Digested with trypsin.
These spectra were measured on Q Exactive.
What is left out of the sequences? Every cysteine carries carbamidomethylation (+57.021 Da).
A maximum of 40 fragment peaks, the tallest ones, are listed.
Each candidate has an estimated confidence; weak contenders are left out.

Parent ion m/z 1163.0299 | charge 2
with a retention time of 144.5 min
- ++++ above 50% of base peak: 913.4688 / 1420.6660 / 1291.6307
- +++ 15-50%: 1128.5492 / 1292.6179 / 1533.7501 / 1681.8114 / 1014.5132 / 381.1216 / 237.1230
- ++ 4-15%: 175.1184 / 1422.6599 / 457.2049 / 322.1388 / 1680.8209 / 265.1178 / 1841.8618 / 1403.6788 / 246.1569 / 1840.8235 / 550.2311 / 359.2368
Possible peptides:
1. TYGYCFIEYNTPQEAELAR (99%)
Theoretical neutral mass: 2324.0419 Da | Precursor mass error: +1.4 ppm | Intensity explained: 79% | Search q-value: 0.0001 | Neutral mass: 2324.045 Da | Order not fixed by the main ion series: T1-Y2, P12-E16
Fragment matches: y1 (175.12); y2 (246.16); y3 (359.24); y8 (913.47); y9 (1014.51); y10 (1128.55); y11 (1291.63); y12 (1420.67); y13 (1533.75); y14 (1680.82); y15 (1840.82); b2 (265.12); b3 (322.14); a2 (237.12); int(GYC) (381.12); int(CFIE) (550.23)